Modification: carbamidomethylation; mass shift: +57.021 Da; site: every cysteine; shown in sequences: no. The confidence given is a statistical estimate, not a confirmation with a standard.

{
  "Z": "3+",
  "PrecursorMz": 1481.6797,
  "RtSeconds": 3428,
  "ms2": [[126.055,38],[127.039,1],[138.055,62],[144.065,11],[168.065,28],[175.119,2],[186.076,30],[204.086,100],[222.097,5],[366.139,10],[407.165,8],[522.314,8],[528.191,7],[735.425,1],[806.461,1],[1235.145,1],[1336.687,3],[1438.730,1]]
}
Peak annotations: -
Candidates, best first: none found
Measured neutral mass: 4442.017 Da

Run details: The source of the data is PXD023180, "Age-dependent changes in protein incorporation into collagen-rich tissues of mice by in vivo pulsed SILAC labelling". Source organism: Mus musculus. Digestion: trypsin. Precursors were fragmented using HCD.